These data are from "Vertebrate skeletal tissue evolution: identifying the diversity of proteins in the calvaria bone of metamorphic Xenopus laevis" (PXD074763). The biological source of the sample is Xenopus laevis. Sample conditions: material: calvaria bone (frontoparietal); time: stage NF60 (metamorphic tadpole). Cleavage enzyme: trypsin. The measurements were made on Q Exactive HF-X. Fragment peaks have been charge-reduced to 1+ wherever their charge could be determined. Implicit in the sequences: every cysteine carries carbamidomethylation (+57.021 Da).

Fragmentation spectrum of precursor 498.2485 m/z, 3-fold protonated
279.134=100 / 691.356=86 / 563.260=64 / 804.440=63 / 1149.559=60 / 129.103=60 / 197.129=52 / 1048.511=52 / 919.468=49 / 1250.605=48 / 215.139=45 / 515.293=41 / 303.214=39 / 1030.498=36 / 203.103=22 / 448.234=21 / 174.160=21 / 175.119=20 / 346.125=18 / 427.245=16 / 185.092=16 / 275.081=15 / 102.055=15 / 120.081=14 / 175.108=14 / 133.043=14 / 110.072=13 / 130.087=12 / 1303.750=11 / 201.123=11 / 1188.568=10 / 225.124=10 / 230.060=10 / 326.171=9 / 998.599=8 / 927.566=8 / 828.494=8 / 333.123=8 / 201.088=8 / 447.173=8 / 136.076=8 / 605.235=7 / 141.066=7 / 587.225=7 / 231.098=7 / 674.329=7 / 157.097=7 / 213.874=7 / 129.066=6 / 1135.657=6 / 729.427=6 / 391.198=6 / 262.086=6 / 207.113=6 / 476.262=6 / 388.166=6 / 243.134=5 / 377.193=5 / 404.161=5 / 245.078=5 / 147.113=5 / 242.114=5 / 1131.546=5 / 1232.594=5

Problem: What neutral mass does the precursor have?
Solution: Using (m/z − 1.00728) × 3, the mass is 1491.724 Da.

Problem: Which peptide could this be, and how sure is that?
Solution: ELTTEDIKDCLR (prob. 0.99)

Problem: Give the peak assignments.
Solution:
y5	691.36
y4	563.26
y6	804.44
y9	1149.56
y8	1048.51
y7	919.47
y10	1250.61
a2	215.14
y8-H2O	1030.50
int. TT	203.10
y3	448.23
y1	175.12
int. TED	346.13
int. TT-H2O	185.09
a1	102.06
int. TT-CO	175.11
imm. C(cam)	133.04
b2-H2O	225.12
b3-H2O	326.17
int. TTED	447.17
int. TE	231.10
y5-NH3	674.33
b2	243.13
int. KDC	404.16
int. ED	245.08
y9-H2O	1131.55
y10-H2O	1232.59

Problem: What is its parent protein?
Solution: Complement component C9 (c9.L, A0A8J1N0U6), residues 411 to 422; number of other genes with the same peptide: 1.

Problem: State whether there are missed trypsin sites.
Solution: missed=1; after K8.